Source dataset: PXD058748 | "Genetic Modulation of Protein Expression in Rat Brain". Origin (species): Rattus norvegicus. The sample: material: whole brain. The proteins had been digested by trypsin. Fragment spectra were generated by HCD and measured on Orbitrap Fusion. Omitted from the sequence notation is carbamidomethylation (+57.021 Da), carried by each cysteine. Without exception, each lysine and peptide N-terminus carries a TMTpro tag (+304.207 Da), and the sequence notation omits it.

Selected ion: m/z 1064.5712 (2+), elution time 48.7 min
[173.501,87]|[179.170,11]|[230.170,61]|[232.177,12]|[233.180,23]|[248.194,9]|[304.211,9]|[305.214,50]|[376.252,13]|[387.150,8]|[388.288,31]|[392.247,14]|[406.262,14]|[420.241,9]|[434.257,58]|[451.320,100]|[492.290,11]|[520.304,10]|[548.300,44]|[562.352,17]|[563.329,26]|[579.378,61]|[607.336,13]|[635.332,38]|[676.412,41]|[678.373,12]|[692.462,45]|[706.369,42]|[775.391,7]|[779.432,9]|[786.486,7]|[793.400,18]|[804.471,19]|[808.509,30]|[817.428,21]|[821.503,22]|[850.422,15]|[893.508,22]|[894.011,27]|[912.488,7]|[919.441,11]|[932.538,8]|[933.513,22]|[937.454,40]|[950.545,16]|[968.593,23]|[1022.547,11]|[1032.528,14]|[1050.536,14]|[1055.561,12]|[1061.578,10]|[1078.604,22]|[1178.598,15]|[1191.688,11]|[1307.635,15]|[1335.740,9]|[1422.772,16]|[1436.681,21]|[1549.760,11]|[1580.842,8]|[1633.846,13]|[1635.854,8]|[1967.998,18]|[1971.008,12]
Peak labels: 305.214 is whole tag | 387.150 is internal QEE | 406.262 is a1 | 434.257 is b1 | 451.320 is y1 | 520.304 is a2 | 548.300 is b2 | 562.352 is y2-NH3 | 579.378 is y2 | 607.336 is a3 | 635.332 is b3 | 678.373 is a4 | 692.462 is y3 | 706.369 is b4 | 775.391 is b5-H2O | 793.400 is b5 | 804.471 is y4-NH3 | 821.503 is y4 | 850.422 is b6 | 919.441 is b7-H2O | 932.538 is y5-H2O | 933.513 is y5-NH3 | 937.454 is b7 | 950.545 is y5 | 1022.547 is a8 | 1032.528 is b8-H2O | 1050.536 is b8 | 1055.561 is precursor-H2O^2 | 1061.578 is y6-NH3 | 1078.604 is y6 | 1178.598 is b9 | 1191.688 is y7 | 1307.635 is b10 | 1335.740 is y9 | 1422.772 is y10 | 1436.681 is b11 | 1549.760 is b12 | 1580.842 is y12
Call: ENSASGSIQEELQK (0.99)
Modifications: only the fixed ones; Formula: C77[13C]14H152N20[15N]4O33; Precursor error: -1.2 ppm; Explained intensity: 61%; Bonds covered: 13 of 13; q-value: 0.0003; Neutral mass: 2127.128 Da